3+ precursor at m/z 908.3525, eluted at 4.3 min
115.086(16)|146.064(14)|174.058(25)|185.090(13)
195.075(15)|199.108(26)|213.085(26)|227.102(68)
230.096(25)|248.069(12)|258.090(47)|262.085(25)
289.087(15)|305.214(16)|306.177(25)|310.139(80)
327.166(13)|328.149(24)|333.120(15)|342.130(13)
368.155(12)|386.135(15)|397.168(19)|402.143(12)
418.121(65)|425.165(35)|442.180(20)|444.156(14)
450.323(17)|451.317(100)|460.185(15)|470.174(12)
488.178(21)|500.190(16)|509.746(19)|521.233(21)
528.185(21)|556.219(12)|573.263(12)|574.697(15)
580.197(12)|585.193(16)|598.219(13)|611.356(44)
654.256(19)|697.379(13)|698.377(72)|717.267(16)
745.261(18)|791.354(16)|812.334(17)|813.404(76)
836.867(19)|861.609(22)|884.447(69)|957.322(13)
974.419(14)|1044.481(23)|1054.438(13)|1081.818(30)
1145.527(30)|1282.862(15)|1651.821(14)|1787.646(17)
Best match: [+42.0106]-MDPETC[+57.0215]PC[+57.0215]PSGGSC[+57.0215]TC[+57.0215]ADSC[+57.0215]K[+304.2071] (99%)
Mods: acetylation on the N-terminus, carbamidomethylation on C6, carbamidomethylation on C8, carbamidomethylation on C14, carbamidomethylation on C16, carbamidomethylation on C20 and a TMTpro tag on K21
Elemental formula: C98[13C]7H168N28[15N]2O42S6
Error: -2.8 ppm
Matched intensity: 53%
Cleavages seen: 12 of 20
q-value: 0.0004
Protein: Metallothionein-3 (MT3, P25713)
Location: 1-21
Organism: Homo sapiens
Labelled peaks: a1 at 146.064, b1 at 174.058, b2 at 289.087, cleaved tag at 305.214, y2²⁺ at 306.177, int. PET-H2O at 310.139, int. PET at 328.149, int. TC[+57.0215]A at 333.120, int. DPE at 342.130, b3 at 386.135, int. C[+57.0215]PSG at 402.143, int. C[+57.0215]PC[+57.0215] at 418.121, y1 at 451.317, int. PETC[+57.0215] at 488.178, int. PC[+57.0215]PSGG at 556.219, y7²⁺ at 573.263, b5-H2O at 598.219, y2 at 611.356, y3 at 698.377, int. PETC[+57.0215]PC[+57.0215] at 745.261, y4 at 813.404, y13-H2O²⁺ at 836.867, y5 at 884.447, y15²⁺ at 974.419, y6 at 1044.481, y16²⁺ at 1054.438, y7 at 1145.527

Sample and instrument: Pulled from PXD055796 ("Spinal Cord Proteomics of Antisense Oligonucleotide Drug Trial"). The biological material was derived from Homo sapiens. Conditions of this sample: run type: fraction series; material: spinal cord tissue; extract: high-pH reversed-phase peptide fraction; fraction: 23. Peptides were generated by digestion with trypsin. Mass spectrometer Orbitrap Astral, fragmentation HCD.